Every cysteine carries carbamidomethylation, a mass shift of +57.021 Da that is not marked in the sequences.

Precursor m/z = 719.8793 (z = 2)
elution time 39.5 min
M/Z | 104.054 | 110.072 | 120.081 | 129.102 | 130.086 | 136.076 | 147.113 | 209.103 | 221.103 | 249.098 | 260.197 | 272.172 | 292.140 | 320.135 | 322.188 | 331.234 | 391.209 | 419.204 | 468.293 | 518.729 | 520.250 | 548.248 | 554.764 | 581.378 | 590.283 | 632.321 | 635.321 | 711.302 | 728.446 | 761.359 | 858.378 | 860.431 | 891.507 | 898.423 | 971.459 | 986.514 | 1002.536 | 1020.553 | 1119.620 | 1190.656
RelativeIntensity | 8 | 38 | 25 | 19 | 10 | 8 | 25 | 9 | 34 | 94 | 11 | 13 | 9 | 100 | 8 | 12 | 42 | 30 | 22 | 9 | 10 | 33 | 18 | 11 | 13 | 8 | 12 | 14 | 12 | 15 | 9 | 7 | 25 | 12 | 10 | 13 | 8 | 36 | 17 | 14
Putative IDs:
- (pyro)-QHAVEYFLHAIK: 0.99
Modifications: cyclisation to pyroglutamate on the N-terminus
Formula: C69H99N17O17
Calculated mass: 1437.7405 Da
Bond coverage: 10 of 11
From protein: Vacuolar protein sorting-associated protein 4A (VPS4A, Q9UN37)
Position in protein: 33-44
Protein's organism: Homo sapiens
Measured neutral mass: 1437.744 Da
Stretches of unproven order: Q1-H2
Peak identities:
ion	m/z
H immonium	110.072
F immonium	120.081
y1-18	129.102
y1-17	130.086
Y immonium	136.076
y1	147.113
int HA	209.103
a2	221.103
b2	249.098
y2	260.197
a3	292.140
b3	320.135
int LHA	322.188
y3	331.234
a4	391.209
b4	419.204
y4	468.293
a5	520.250
b5	548.248
b9^2	554.764
y5	581.378
b10^2	590.283
y6	728.446
b7	858.378
y7	891.507
b8	971.459
y8-18	1002.536
y8	1020.553
y9	1119.620
y10	1190.656

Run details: Source species: Homo sapiens. Recorded for this sample: run type: fraction series; strain: Hep3B; material: cells; health: hepatocellular carcinoma; method: Q Exactive, data-dependent LC-MS/MS; fraction: fraction 16. Note that fragmentation was by HCD.